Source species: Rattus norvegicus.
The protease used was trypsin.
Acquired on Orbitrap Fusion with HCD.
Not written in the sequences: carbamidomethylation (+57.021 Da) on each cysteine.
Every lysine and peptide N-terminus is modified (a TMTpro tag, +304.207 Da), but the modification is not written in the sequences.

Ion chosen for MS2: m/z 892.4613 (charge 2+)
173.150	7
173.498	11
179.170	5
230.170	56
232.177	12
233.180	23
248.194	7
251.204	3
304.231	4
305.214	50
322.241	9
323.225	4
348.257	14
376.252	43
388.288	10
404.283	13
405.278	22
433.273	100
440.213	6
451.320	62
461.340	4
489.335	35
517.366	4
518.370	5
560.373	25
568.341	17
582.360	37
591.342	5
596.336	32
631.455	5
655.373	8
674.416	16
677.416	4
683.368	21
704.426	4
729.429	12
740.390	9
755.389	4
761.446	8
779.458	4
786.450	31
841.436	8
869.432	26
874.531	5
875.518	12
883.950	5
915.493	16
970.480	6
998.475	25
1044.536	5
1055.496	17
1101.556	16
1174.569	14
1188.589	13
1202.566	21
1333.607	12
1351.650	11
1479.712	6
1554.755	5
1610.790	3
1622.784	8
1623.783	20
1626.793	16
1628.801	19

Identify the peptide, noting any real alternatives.
QYSGEEGFMK
Match probability: 0.99

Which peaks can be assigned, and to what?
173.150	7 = ?
173.498	11 = ?
179.170	5 = ?
230.170	56 = ?
232.177	12 = ?
233.180	23 = ?
248.194	7 = ?
251.204	3 = ?
304.231	4 = ?
305.214	50 = intact tag
322.241	9 = ?
323.225	4 = ?
348.257	14 = ?
376.252	43 = ?
388.288	10 = ?
404.283	13 = ?
405.278	22 = a(1)
433.273	100 = b(1)
440.213	6 = ?
451.320	62 = y(1)
461.340	4 = ?
489.335	35 = ?
517.366	4 = ?
518.370	5 = ?
560.373	25 = ?
568.341	17 = a(2)
582.360	37 = y(2)
591.342	5 = ?
596.336	32 = b(2)
631.455	5 = ?
655.373	8 = a(3)
674.416	16 = ?
677.416	4 = ?
683.368	21 = b(3)
704.426	4 = ?
729.429	12 = y(3)
740.390	9 = b(4)
755.389	4 = ?
761.446	8 = ?
779.458	4 = ?
786.450	31 = y(4)
841.436	8 = a(5)
869.432	26 = b(5)
874.531	5 = ?
875.518	12 = ?
883.950	5 = precursor-NH3^2
915.493	16 = y(5)
970.480	6 = a(6)
998.475	25 = b(6)
1044.536	5 = y(6)
1055.496	17 = b(7)
1101.556	16 = y(7)
1174.569	14 = a(8)
1188.589	13 = y(8)
1202.566	21 = b(8)
1333.607	12 = b(9)
1351.650	11 = y(9)
1479.712	6 = ?
1554.755	5 = ?
1610.790	3 = ?
1622.784	8 = ?
1623.783	20 = ?
1626.793	16 = ?
1628.801	19 = ?

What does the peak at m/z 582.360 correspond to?
m/z 582.360 is y(2): the last 2 residues (MK), charge 1+.

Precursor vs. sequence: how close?
The theoretical value, m/z 892.4627, yields a relative error of -1.5 ppm.

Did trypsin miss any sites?
There are none.

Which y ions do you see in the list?
y1, y2, y3, y4, y5, y6, y7, y8 and y9.